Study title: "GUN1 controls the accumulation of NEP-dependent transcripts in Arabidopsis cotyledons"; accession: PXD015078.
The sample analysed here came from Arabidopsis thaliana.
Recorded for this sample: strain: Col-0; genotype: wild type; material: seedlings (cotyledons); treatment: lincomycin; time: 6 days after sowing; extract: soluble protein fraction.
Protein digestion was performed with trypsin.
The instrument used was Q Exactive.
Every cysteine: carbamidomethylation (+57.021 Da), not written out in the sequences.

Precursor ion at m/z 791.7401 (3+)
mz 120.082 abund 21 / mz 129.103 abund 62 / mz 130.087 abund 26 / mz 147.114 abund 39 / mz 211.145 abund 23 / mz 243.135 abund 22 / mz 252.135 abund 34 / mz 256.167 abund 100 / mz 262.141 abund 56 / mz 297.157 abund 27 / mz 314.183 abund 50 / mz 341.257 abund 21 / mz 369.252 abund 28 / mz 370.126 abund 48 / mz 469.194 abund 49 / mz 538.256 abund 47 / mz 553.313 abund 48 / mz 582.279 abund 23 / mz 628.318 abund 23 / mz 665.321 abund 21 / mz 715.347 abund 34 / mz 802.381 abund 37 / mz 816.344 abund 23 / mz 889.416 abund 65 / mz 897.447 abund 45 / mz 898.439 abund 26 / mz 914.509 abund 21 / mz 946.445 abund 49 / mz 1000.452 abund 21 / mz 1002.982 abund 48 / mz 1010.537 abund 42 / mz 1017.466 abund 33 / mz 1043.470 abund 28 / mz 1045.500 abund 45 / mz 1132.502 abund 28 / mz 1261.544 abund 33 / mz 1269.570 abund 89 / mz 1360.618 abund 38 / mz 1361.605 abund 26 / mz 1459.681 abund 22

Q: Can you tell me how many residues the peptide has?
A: Length: 23 residues.

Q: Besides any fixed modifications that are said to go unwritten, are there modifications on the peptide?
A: Nope.

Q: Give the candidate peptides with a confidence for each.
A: AALLLGTHHVVEDQSSSGNQGPR (0.99)

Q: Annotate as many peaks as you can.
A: 256.167 b_3, 889.416 y_9, 946.445 y_18^2+, 1002.982 y_19^2+, 1360.618 y_13, 802.381 y_8, 715.347 y_7, 1017.466 y_10, 1261.544 y_12, 369.252 b_4, 1132.502 y_11, 628.318 y_6, 1459.681 y_14, 341.257 a_4, 1000.452 y_10-NH3

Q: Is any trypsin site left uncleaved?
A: No missed cleavages.